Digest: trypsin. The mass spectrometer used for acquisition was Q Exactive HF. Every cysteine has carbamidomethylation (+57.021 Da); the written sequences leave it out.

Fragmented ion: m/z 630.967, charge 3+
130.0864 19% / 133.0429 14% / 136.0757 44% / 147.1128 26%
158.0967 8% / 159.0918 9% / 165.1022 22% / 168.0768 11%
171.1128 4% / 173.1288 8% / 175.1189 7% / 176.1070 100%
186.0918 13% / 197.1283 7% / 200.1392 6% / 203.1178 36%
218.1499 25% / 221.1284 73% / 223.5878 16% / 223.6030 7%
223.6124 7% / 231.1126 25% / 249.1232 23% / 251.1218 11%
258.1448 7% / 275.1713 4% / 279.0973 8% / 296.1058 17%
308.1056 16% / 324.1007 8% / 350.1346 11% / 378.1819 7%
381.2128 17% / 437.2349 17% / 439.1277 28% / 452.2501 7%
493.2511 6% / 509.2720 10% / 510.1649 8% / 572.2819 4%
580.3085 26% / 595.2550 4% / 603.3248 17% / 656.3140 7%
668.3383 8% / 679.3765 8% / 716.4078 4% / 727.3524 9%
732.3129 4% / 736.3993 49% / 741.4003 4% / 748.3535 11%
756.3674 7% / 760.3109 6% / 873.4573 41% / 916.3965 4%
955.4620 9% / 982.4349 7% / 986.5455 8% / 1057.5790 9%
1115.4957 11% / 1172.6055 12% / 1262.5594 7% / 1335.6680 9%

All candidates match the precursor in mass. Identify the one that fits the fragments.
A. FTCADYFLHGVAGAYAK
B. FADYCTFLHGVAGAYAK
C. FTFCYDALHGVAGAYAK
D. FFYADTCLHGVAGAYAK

It is C, FTFCYDALHGVAGAYAK.

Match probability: 99%
Peak labels: [(130.0864, "y1-NH3"), (133.0429, "imm. C(cam)"), (136.0757, "imm. Y"), (147.1128, "y1"), (171.1128, "int. VA"), (200.1392, "y2-H2O"), (218.1499, "y2"), (221.1284, "a2"), (231.1126, "b2-H2O"), (249.1232, "b2"), (279.0973, "int. YD"), (296.1058, "int. CY-CO"), (308.1056, "int. FC"), (324.1007, "int. CY"), (350.1346, "int. YDA"), (378.1819, "b3-H2O"), (381.2128, "y3"), (437.2349, "y9^2+"), (439.1277, "int. CYD"), (452.2501, "y4"), (509.2720, "y5"), (510.1649, "int. CYDA"), (580.3085, "y6"), (668.3383, "y13^2+"), (679.3765, "y7"), (736.3993, "y8"), (748.3535, "y14^2+"), (873.4573, "y9"), (986.5455, "y10"), (1057.5790, "y11"), (1172.6055, "y12"), (1335.6680, "y13")]